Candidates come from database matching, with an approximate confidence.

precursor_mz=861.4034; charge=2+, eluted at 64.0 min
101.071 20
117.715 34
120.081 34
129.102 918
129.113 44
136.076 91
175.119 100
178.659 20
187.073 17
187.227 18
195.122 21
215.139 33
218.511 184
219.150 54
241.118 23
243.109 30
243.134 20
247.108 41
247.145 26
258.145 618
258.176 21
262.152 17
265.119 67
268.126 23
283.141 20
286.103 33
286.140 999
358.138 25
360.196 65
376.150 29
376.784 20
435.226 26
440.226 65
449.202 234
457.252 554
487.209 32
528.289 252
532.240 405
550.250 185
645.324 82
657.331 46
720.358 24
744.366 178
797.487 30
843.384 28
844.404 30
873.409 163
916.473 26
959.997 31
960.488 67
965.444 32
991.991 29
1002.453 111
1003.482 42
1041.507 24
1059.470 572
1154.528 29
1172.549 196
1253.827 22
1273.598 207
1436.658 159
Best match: [Carbamidomethyl]-VEYTLGEESEAPGQR
How sure: 50%
Competing matches: VE[Carbamidomethyl]YTLGEESEAPGQR 25%
Peak annotations, assuming the first:
  101.071 Imm-Q
  129.102 a1
  129.113 Imm-R
  136.076 Imm-Y
  175.119 y1
  187.073 internal-GE
  215.139 internal-TL
  247.108 internal-YT-H2O
  258.145 a2
  265.119 internal-YT
  268.126 b2-H2O
  283.141 internal-PGQ
  286.140 b2
  360.196 y3
  435.226 internal-YTLG
  440.226 y4-NH3
  449.202 b3
  457.252 y4
  528.289 y5
  532.240 b4-H2O
  550.250 b4
  645.324 b5-H2O
  657.331 y6
  720.358 b6
  744.366 y7
  873.409 y8
  1002.453 y9
  1059.470 y10
  1154.528 y11-H2O
  1172.549 y11
  1273.598 y12
  1436.658 y13

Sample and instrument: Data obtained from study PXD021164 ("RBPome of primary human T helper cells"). Organism of origin: Homo sapiens. Sample conditions: material: CD4+ T helper cells (TH0 culture); treatment: UV crosslinking; extract: oligo-dT RNA interactome capture eluate, RNase treated. The protein sample was treated with trypsin for digestion. Precursors were fragmented using HCD; instrument: Q Exactive HF.